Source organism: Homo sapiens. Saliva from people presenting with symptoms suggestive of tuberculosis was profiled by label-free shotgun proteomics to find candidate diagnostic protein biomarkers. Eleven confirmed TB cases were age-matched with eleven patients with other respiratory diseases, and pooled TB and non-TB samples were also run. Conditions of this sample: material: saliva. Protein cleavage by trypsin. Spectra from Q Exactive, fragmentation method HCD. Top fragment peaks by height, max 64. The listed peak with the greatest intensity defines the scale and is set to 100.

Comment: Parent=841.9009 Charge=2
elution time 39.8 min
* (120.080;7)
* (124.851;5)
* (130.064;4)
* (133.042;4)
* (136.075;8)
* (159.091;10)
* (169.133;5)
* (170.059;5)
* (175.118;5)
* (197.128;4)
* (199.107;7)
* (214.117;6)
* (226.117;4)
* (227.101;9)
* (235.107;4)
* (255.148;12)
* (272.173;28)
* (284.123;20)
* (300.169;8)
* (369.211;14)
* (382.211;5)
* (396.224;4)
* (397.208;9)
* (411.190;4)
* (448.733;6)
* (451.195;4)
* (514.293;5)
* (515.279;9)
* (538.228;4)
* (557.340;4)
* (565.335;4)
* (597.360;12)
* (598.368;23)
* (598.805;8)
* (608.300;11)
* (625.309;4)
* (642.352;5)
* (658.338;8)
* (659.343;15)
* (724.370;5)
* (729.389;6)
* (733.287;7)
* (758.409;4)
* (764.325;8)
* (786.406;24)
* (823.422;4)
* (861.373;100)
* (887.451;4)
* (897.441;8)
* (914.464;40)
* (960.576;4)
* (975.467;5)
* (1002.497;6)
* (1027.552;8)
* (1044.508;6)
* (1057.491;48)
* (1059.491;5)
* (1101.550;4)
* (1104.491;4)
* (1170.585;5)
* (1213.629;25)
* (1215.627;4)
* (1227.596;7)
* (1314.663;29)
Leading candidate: GTAPEGLPVPPESSGC[Carbamidomethyl]K
Confidence: 85%
Formula: C71H115N19O26S; Calculated monoisotopic mass: 1681.7981 Da; Matched intensity: 32%; Protein: Furin (FURIN, P09958); Position in protein: 572-588; Organism: Homo sapiens; Termini: one end was not made by the enzyme
Fragment ions:
* (120.080;7) <n/a>
* (124.851;5) <n/a>
* (130.064;4) <n/a>
* (133.042;4) <C(cam) immonium>
* (136.075;8) <n/a>
* (159.091;10) <n/a>
* (169.133;5) <n/a>
* (170.059;5) <n/a>
* (175.118;5) <n/a>
* (197.128;4) <n/a>
* (199.107;7) <n/a>
* (214.117;6) <n/a>
* (226.117;4) <n/a>
* (227.101;9) <n/a>
* (235.107;4) <n/a>
* (255.148;12) <n/a>
* (272.173;28) <n/a>
* (284.123;20) <internal-PEG>
* (300.169;8) <n/a>
* (369.211;14) <n/a>
* (382.211;5) <n/a>
* (396.224;4) <n/a>
* (397.208;9) <internal-PEGL>
* (411.190;4) <n/a>
* (448.733;6) <n/a>
* (451.195;4) <y4>
* (514.293;5) <n/a>
* (515.279;9) <n/a>
* (538.228;4) <y5>
* (557.340;4) <n/a>
* (565.335;4) <n/a>
* (597.360;12) <n/a>
* (598.368;23) <n/a>
* (598.805;8) <n/a>
* (608.300;11) <b7-H2O>
* (625.309;4) <n/a>
* (642.352;5) <n/a>
* (658.338;8) <n/a>
* (659.343;15) <n/a>
* (724.370;5) <n/a>
* (729.389;6) <n/a>
* (733.287;7) <n/a>
* (758.409;4) <n/a>
* (764.325;8) <y7>
* (786.406;24) <n/a>
* (823.422;4) <n/a>
* (861.373;100) <y8>
* (887.451;4) <n/a>
* (897.441;8) <n/a>
* (914.464;40) <n/a>
* (960.576;4) <n/a>
* (975.467;5) <n/a>
* (1002.497;6) <n/a>
* (1027.552;8) <n/a>
* (1044.508;6) <n/a>
* (1057.491;48) <y10>
* (1059.491;5) <n/a>
* (1101.550;4) <n/a>
* (1104.491;4) <n/a>
* (1170.585;5) <y11>
* (1213.629;25) <n/a>
* (1215.627;4) <n/a>
* (1227.596;7) <y12>
* (1314.663;29) <n/a>